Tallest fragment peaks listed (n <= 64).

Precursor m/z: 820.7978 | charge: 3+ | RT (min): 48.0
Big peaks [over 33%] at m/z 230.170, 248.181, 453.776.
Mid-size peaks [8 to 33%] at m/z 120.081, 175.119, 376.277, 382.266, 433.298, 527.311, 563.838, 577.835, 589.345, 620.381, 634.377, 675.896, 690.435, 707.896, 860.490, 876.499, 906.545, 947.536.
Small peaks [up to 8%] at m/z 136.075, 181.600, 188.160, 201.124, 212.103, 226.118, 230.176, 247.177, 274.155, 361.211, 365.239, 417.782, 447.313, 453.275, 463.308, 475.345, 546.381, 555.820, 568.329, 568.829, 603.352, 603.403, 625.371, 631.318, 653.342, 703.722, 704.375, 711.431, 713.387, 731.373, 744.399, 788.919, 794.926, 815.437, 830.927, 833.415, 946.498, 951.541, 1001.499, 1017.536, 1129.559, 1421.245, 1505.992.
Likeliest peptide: [TMT6plex]-K[TMT6plex]GFDFTLM[Oxidation]VAGESGLGK[TMT6plex] - 99%
PTMs: a TMT 6/10/11-plex tag on the N-terminus, a TMT 6/10/11-plex tag on K1, oxidation on M8 and a TMT 6/10/11-plex tag on K17
Formula: C103[13C]12H185N22[15N]3O31S
Error: +0.5 ppm
Assigned peaks: 120.081 = Imm-F; 230.170 = tag ion; 376.277 = y1; 433.298 = y2; 453.776 = b4^2; 527.311 = b5^2; 546.381 = y3; 568.829 = b6-18^2; 577.835 = b6^2; 603.403 = y4; 625.371 = b7-18^2; 634.377 = b7^2; 690.435 = y5; 707.896 = b8^2; 876.499 = y7; 906.545 = b4; 947.536 = y8

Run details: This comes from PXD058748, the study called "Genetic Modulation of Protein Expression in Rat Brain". Sample organism: Rattus norvegicus. Experimental condition: material: whole brain. Enzymatic digestion was performed using trypsin. These are HCD spectra acquired on Orbitrap Fusion.